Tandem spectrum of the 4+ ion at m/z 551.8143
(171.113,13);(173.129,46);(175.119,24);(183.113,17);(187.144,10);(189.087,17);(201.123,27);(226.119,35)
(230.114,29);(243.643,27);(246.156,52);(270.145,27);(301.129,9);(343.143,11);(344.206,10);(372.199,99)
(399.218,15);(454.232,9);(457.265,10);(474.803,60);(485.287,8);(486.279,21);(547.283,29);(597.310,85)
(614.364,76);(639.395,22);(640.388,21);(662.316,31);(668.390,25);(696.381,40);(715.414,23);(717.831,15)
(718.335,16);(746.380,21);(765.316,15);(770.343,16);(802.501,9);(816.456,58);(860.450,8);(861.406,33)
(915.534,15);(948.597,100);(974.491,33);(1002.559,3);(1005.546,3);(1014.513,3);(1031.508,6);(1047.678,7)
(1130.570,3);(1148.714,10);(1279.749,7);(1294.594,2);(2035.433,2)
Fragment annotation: 639.395 [y5], 948.597 [y8 +PLV], 474.803 [y8(2+)], 1047.678 [y9 +V], 1148.714 [y10 +T], 1279.749 [y11 +M], 640.388 [y11(2+)], 372.199 [b3 +RSQ], 597.310 [b5 +PQ], 696.381 [b6 +V], 399.218 [b7(2+) +T], 344.206 [a3]
Likeliest peptide: RSQPQVTQMTVPLVHQVKK
ID confidence: secure
Chemical formula: C96H166N30O27S
Calculated mass: 2203.2259 Da
Share of listed intensity explained: 36%
Backbone bonds with an ion: 9 of 18
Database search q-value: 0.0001
Neutral mass: 2203.228 Da
Residues the ladder does not order: R1-Q3, P4-Q5, P12-V14, H15-K19
Probable co-eluting peptide: TSVTTPAALSR (2+, m/z 552.31): 175.119 [y1], 189.087 [b2], 614.364 [y6], 715.414 [y7], 816.456 [y8], 1002.559 [y10]

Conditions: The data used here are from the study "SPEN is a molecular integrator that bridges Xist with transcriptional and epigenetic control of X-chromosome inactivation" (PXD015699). Source organism: Mus musculus. Sample conditions: material: nuclear extract; extract: GFP-trap immunoprecipitate. Enzymatic digestion was performed using trypsin. The measurements used Q Exactive HF-X as the mass spectrometer and HCD for fragmentation.